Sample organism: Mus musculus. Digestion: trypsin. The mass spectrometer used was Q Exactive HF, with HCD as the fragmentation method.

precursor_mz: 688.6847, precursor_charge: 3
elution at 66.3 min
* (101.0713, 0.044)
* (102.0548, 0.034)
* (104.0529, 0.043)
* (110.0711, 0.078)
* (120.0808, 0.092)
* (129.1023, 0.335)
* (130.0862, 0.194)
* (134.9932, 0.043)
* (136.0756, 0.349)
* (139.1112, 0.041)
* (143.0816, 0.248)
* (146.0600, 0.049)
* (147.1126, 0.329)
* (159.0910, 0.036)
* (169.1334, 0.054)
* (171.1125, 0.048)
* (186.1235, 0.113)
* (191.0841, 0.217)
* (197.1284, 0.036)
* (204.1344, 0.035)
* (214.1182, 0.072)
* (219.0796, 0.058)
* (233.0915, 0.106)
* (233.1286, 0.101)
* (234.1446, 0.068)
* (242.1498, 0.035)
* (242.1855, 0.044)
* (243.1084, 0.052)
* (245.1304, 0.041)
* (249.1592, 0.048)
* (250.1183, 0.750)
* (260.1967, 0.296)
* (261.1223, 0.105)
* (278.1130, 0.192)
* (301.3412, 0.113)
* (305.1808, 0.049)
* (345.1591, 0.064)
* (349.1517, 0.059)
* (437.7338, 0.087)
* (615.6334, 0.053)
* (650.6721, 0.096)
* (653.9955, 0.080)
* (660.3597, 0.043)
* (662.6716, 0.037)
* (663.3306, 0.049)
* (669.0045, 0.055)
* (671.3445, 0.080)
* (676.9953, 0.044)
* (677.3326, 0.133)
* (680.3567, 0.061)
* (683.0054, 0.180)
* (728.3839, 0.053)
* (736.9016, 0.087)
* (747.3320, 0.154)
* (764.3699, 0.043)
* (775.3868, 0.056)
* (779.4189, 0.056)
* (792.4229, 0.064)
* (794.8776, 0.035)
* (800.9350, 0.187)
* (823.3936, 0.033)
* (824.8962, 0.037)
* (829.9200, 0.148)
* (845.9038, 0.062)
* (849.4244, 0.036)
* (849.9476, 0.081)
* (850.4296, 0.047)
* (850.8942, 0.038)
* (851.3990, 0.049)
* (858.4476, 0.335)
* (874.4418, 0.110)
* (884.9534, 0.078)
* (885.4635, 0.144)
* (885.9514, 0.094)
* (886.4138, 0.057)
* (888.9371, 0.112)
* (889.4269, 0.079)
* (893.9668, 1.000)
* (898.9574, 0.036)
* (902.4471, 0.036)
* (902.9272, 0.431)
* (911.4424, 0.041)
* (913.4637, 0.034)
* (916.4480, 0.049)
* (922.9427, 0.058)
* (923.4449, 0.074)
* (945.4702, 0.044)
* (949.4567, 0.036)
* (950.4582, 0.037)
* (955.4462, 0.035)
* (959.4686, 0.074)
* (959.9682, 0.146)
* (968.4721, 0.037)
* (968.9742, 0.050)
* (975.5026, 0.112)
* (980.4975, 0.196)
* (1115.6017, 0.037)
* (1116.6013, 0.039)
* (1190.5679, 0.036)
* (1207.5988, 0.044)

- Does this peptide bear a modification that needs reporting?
  No, nothing to report.

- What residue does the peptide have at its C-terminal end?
  Lysine (K).

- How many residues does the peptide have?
  Residue count: 17.

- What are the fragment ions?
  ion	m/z
imm Q	101.0713
imm E	102.0548
y1-H2O	129.1023
y1-NH3	130.0862
imm Y	136.0756
y1	147.1126
internal QI	242.1498
y2-H2O	242.1855
a2	250.1183
y2	260.1967
b2	278.1130
b3	349.1517
y7++	437.7338
y16+++	650.6721
y11++	680.3567
precursor-NH3+++	683.0054
y12++	736.9016
y13-NH3++	792.4229
y13++	800.9350
y14++	858.4476
y15-H2O++	884.9534
y15++	893.9668
b15++	902.9272
b16-H2O++	950.4582
b16++	959.4686
b16++ M+1	959.9682
y16++	975.5026
b10	1190.5679

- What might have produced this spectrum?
  NYADQISRLEEREAELK
Confidence in the match: very strong